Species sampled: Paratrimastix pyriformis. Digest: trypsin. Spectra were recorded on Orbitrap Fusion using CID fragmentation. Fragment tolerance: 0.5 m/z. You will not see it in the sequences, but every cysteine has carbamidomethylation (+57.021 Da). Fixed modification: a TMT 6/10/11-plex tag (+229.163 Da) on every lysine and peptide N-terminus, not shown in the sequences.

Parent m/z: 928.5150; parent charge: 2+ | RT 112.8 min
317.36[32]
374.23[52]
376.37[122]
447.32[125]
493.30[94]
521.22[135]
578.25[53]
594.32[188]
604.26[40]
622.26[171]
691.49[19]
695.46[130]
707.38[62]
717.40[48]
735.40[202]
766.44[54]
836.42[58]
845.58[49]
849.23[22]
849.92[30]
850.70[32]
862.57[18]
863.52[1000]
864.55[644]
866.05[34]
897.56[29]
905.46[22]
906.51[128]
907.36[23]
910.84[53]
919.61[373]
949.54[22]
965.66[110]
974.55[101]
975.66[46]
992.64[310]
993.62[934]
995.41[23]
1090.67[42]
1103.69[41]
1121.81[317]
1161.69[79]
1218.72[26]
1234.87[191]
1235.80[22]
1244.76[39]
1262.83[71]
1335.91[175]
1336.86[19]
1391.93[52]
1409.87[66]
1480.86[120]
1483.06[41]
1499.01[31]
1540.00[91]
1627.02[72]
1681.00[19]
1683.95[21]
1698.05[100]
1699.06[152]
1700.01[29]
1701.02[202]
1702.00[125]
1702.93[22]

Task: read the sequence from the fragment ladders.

The precursor is at m/z 928.5150, its charge is 2+, and its neutral mass is 1855.015 Da.

Beginning at water plus a proton (19.018), read the y ions from the C-terminus:
y1 376.37: +357.35 = K(+229.16)
y2 447.32: +70.95 = A
y4 695.46: +248.14 = possibly F + T, or M(+15.99) + T
y5 766.44: +70.98 = A
y6 863.52: +97.08 = P
y7 992.64: +129.12 = E
y8 1121.81: +129.17 = E
y9 1234.87: +113.06 = L/I
y10 1335.91: +101.04 = T
y11 1483.06: +147.15 = F
y12 1540.00: +56.94 = G
Taking the last y ion from MH+ leaves 316.02 = S with the terminal +229.16

The b series goes from the N-terminus, and its starting value is a proton (1.007):
b1 317.36: +316.35 = S with the terminal +229.16
b2 374.23: +56.87 = G
b3 521.22: +146.99 = F
b4 622.26: +101.04 = T
b5 735.40: +113.14 = L/I
b7 993.62: +258.22 = possibly E + E
b8 1090.67: +97.05 = P
b9 1161.69: +71.02 = A
b10 1262.83: +101.14 = T
b11 1409.87: +147.04 = F
b12 1480.86: +70.99 = A
Spacing between the final b ion and MH+ minus water: 357.15 = K(+229.16)

Sequence matched: SGFTLEEPATFAK (theoretical mass 1855.013 Da). Caveat: nothing in these steps tells L from I.

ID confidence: 99%
Fragment annotation: y1 = 376.37, y2 = 447.32, y4 = 695.46, y5 = 766.44, y6 = 863.52, y7 = 992.64, y8 = 1121.81, y9 = 1234.87, y10 = 1335.91, y11 = 1483.06, y12 = 1540.00, b1 = 317.36, b2 = 374.23, b3 = 521.22, b4 = 622.26, b5 = 735.40, b7 = 993.62, b8 = 1090.67, b9 = 1161.69, b10 = 1262.83, b11 = 1409.87, b12 = 1480.86, y6-H2O = 845.58, y7-H2O = 974.55, y8-H2O = 1103.69, b4-H2O = 604.26, b5-H2O = 717.40, b10-H2O = 1244.76, b11-H2O = 1391.93, a3 = 493.30, a5 = 707.38, a7 = 965.66, y3 or a4 = 594.32, parent-H2O++ = 919.61, y9 13C = 1235.80, y10 13C = 1336.86